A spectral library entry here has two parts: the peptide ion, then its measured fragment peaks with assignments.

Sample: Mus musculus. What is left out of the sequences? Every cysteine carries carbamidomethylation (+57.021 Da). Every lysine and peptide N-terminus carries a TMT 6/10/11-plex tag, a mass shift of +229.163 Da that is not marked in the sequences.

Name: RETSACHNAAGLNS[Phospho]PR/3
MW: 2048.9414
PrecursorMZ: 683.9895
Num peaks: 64
110.072 825 imm(H)
133.044 73 imm(C(cam))
136.076 71
138.056 84
149.045 66
167.056 138
167.082 78
173.150 67
175.120 328 y1
225.044 176
230.171 720 tag ion
239.096 257
248.182 121
252.110 90 internal HN
255.146 125 y2-NH3
272.172 856 y2
285.011 150
285.683 68
299.063 166
304.219 73
316.228 143
324.167 72
341.018 68
344.214 76
355.071 270
359.029 999
376.277 252
418.996 88
422.231 112
429.090 115
433.298 227
453.738 239
455.237 68 y4-H3PO4
467.736 200 b6^2
472.309 78
522.268 338
536.266 264 b7^2
579.289 94
584.774 140 b8-NH3^2
588.284 273
593.287 517 b8^2
625.344 217 y6-H3PO4
628.806 168 b9^2
634.862 82
645.657 74
651.332 76 precursor-H3PO4^3
664.324 75 b10^2
667.411 238
686.370 83 b4-NH3
692.835 104 b11^2
696.381 286 y7-H3PO4
746.438 99 a5
757.406 101 b5-NH3
767.419 301 y8-H3PO4
774.433 113 b5
785.430 72
843.455 326
864.437 90
881.462 324 y9-H3PO4
894.535 90
906.470 212 a6
917.440 112 b6-NH3
934.465 132 b6
937.424 77
Est. probability: 99%